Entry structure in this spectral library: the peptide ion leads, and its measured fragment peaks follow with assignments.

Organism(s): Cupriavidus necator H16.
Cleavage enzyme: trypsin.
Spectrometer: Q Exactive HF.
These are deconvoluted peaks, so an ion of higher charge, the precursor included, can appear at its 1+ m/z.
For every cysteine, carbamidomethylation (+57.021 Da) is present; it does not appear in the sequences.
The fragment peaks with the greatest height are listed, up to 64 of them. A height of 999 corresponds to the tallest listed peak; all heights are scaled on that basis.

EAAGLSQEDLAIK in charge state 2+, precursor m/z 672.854
101.072 : 86 [imm(Q)]
102.056 : 464 [a1]
105.066 : 107
110.071 : 106
114.132 : 82
120.081 : 123
129.066 : 147 [internal AG]
129.102 : 561 [y1-18]
130.086 : 387 [y1-17]
143.081 : 86 [internal AA]
143.118 : 394 [internal GL-28]
147.076 : 132
147.113 : 760 [y1]
155.082 : 450
171.113 : 226 [internal GL]
173.093 : 865 [a2]
173.128 : 96 [internal LS-28]
175.119 : 186
183.077 : 403 [b2-18]
200.104 : 75 [internal AAG]
201.088 : 782 [b2]
201.124 : 110 [internal LS]
211.194 : 291
211.219 : 119
216.098 : 214 [internal SQ]
226.118 : 246
242.150 : 97 [internal AGL]
254.114 : 643 [b3-18]
258.108 : 92 [internal QE]
260.196 : 295 [y2]
272.124 : 100 [b3]
283.138 : 205
285.192 : 85
300.156 : 121 [internal DLA]
311.135 : 613 [b4-18]
311.170 : 154
329.145 : 173 [b4]
331.235 : 312 [y3]
374.250 : 93
396.225 : 130
407.086 : 68
411.191 : 74
444.316 : 210 [y4]
460.166 : 120 [internal SQED]
469.190 : 109
559.349 : 92 [y5]
573.248 : 89
626.281 : 93
644.291 : 90
688.388 : 145 [y6]
703.361 : 78
760.422 : 102
798.424 : 95
816.448 : 207 [y7]
817.463 : 99
860.501 : 86
903.479 : 999 [y8]
1016.563 : 258 [y9]
1055.512 : 223
1073.579 : 344 [y10]
Confidence: confident, 99%

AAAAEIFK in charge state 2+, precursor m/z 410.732
101.108 : 12 [imm(K)]
102.055 : 28 [imm(E)]
111.092 : 41
115.087 : 999 [a2]
120.081 : 74 [imm(F)]
129.102 : 147 [y1-18]
130.086 : 72 [y1-17]
139.087 : 37
141.102 : 10
143.082 : 698 [b2]
147.113 : 155 [y1]
167.082 : 16
169.097 : 51
173.092 : 13 [internal AE-28]
175.119 : 15
201.088 : 74 [internal AE]
210.443 : 55
214.119 : 70 [b3]
215.139 : 24 [internal EI-28]
233.165 : 30
243.134 : 32 [internal EI]
272.124 : 268 [internal AAE]
276.171 : 39 [y2-18]
294.182 : 307 [y2]
314.170 : 66 [internal AEI]
343.161 : 39 [internal AAAE]
357.213 : 36
385.209 : 60 [internal AAEI]
407.265 : 71 [y3]
419.191 : 14
518.293 : 13 [y4-18]
536.311 : 53 [y4]
607.345 : 123 [y5]
653.335 : 15
678.382 : 178 [y6]
749.415 : 69 [y7]
Confidence: confident, 99%

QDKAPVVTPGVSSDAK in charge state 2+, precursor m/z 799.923
101.071 : 50 [a1]
103.758 : 31
129.102 : 999 [y1-18]
130.087 : 76 [y1-17]
138.553 : 33
147.113 : 156 [y1]
155.082 : 36 [internal PG]
155.118 : 83
169.134 : 104 [internal PV-28]
182.130 : 64
197.129 : 111 [internal PV]
198.088 : 109
200.140 : 98 [y2-18]
216.098 : 38 [a2]
218.150 : 205 [y2]
226.083 : 124 [b2-18]
226.119 : 79
244.093 : 96 [b2]
244.131 : 46 [internal DK]
254.150 : 51 [internal PGV]
296.197 : 114 [internal PVV]
337.153 : 84
343.161 : 78
354.177 : 168 [b3-18]
372.191 : 61 [b3]
397.245 : 60 [internal PVVT]
398.205 : 78
407.205 : 165
408.187 : 163
420.209 : 61 [y4]
425.215 : 216 [b4-18]
426.200 : 378 [b4-17]
443.226 : 419 [b4]
507.241 : 92 [y5]
543.241 : 83 [internal PGVSSD]
622.320 : 50 [b6-17]
650.386 : 45
721.396 : 46 [b7-17]
760.387 : 590 [y8]
861.433 : 304 [y9]
939.492 : 38
960.501 : 83 [y10]
1156.622 : 735 [y12]
1227.645 : 186
Confidence: confident, 99%